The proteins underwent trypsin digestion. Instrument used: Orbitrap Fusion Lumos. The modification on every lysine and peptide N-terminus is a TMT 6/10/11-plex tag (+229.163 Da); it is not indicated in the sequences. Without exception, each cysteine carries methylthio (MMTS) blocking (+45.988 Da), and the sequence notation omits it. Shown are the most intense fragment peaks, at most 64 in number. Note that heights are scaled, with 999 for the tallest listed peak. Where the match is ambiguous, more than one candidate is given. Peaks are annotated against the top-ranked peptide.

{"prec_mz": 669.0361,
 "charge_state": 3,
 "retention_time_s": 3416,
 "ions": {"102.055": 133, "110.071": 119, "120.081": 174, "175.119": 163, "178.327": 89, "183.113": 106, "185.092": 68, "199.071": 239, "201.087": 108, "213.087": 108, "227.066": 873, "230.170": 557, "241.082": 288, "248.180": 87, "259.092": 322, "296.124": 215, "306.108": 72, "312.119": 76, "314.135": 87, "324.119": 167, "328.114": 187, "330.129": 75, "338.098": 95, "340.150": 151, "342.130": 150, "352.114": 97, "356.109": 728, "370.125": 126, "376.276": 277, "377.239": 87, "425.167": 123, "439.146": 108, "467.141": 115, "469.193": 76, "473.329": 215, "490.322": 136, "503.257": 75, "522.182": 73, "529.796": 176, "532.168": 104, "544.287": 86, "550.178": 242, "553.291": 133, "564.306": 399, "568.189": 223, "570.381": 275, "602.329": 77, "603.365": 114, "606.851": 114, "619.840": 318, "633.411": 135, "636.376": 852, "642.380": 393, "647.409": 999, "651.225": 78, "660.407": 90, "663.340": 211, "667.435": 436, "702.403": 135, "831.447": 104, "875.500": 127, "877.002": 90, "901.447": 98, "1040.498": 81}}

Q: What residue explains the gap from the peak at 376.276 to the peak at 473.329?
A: It works out to 97.053, which fits proline (P) (residue mass 97.053).

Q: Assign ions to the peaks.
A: 376.28 [y1], 473.33 [y2], 570.38 [y3], 667.44 [y4], 377.24 [b1], 490.32 [b2], 702.40 [b4], 831.45 [b5], 529.80 [b7++], 603.37 [y9-H3PO4++], 564.31 [b8-H3PO4++], 636.38 [parent-H3PO4+++], 324.12 [int. PDE-H2O], 342.13 [int. PDE], 102.06 [imm. E], 120.08 [imm. F], 230.17 [whole tag]

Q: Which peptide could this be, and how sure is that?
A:
#1 FLPDEARS(ph)LPPPK (99%)

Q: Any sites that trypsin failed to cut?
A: 1 missed, following R7.

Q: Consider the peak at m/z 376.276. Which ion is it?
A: At m/z 376.276: y1, corresponding to the last residue (K), charge 1+.